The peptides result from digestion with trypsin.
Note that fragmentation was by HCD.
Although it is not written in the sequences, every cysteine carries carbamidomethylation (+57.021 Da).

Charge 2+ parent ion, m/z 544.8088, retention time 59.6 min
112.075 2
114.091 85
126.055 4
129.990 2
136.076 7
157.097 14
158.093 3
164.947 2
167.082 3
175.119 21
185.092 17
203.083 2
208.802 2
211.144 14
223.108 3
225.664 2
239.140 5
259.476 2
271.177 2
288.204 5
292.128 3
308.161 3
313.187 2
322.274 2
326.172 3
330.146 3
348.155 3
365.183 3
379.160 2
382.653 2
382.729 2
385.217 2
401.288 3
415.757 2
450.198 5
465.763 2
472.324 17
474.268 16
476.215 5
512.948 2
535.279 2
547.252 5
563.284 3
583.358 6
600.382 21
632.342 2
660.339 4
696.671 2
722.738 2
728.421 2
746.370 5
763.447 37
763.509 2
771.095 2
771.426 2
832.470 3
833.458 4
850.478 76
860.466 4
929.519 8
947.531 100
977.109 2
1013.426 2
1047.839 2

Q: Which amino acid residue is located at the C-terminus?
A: R, arginine.

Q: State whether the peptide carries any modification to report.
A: Yes. To be listed: acetylation on the N-terminus.

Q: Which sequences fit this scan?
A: (+42.01)-VPSYQALLR
Match confidence: secure, 99%

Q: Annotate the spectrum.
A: 947.531 [y8], 114.091 [a1], 850.478 [y7], 763.447 [y6], 600.382 [y5], 175.119 [y1], 472.324 [y4], 185.092 [int(PS)], 474.268 [y8^2], 157.097 [int(PS-28)], 211.144 [a2], 929.519 [y8-18], 136.076 [Y immonium], 583.358 [y5-17], 288.204 [y2], 547.252 [int(PSYQA)], 450.198 [int(SYQA)], 476.215 [int(PSYQ)], 239.140 [b2], 660.339 [int(PSYQAL)], 833.458 [y7-17], 167.082 [int(PS-18)], 308.161 [b3-18], 330.146 [int(PSY-18)], 326.172 [b3], 832.470 [y7-18], 401.288 [y3], 158.093 [y1-17], 348.155 [int(PSY)], 292.128 [int(YQ)], 379.160 [int(SYQ)], 271.177 [y2-17], 313.187 [int(QAL)]

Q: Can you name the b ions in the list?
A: b2 and b3.

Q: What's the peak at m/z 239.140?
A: m/z 239.140 is due to b2, that is, the first 2 residues (VP), charge 1+.

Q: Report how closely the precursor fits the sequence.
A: The theoretical value, m/z 544.8086, yields a relative error of +0.4 ppm.